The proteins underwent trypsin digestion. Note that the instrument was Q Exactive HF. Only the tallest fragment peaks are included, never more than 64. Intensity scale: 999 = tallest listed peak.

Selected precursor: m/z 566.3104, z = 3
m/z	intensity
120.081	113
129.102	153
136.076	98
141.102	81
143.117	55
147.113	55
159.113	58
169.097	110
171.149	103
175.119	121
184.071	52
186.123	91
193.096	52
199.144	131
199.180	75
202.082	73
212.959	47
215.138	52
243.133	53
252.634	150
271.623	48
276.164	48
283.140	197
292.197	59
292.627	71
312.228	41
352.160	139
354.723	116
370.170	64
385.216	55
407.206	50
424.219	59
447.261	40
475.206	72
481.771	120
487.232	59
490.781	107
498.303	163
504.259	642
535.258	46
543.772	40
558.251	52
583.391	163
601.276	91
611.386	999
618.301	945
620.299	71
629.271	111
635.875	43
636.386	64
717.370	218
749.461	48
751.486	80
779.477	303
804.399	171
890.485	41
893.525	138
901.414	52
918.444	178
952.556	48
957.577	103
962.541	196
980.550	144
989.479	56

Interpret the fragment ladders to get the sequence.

Neutral precursor mass: 1695.909 Da, from m/z 566.3104 at charge 3+.

Reading the y ions from the C-terminus, with water plus a proton (19.018) as the start:
y1 175.119: +156.101 = R
y2 276.164: +101.045 = T
y3 407.206: +131.042 = M
y4 504.259: +97.053 = P
y5 618.301: +114.042 = N
y6 717.370: +99.069 = V
y7 804.399: +87.029 = S
y8 918.444: +114.045 = N
y9 989.479: +71.035 = A
From the final y ion to the full peptide (MH+): 707.44 = a stretch that the mass alone does not identify

b-ion ladder, read starting at the N-terminus, from a single proton (1.007):
b(n) 385.216: +384.209 = a stretch that the mass alone does not identify
b(n) 498.303: +113.087 = L/I
b(n) 611.386: +113.083 = L/I
b(n) 779.477: +168.091 = a gap, perhaps A + P
b(n) 893.525: +114.048 = N
b(n) 980.550: +87.025 = S

The complement of y 989.479 lies 97.06 from b 611.386: P

What the steps support is <gap 384.209>LLPANSVNPMTR; they leave the rest open. Any L could be I.

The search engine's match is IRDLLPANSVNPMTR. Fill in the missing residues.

384.209 Da is IRD, whose residues add up to 384.212.
Calculated mass 1695.909 Da; observed 1695.909 Da.

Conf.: 0.99
Interpreted peaks: 141.102 = int. PA-CO; 169.097 = int. PA; 175.119 = y1; 184.071 = int. NS-H2O; 202.082 = int. NS; 252.634 = y4 2+; 276.164 = y2; 283.140 = int. PAN; 354.723 = b6 2+; 370.170 = int. PANS; 385.216 = b3; 407.206 = y3; 447.261 = b8 2+; 481.771 = b9-H2O 2+; 487.232 = y4-NH3; 490.781 = b9 2+; 498.303 = b4; 504.259 = y4; 535.258 = y10-NH3 2+; 543.772 = y10 2+; 583.391 = a5; 601.276 = y5-NH3; 611.386 = b5; 618.301 = y5; 717.370 = y6; 751.486 = a7; 779.477 = b7; 804.399 = y7; 893.525 = b8; 901.414 = y8-NH3; 918.444 = y8; 952.556 = a9; 962.541 = b9-H2O; 980.550 = b9; 989.479 = y9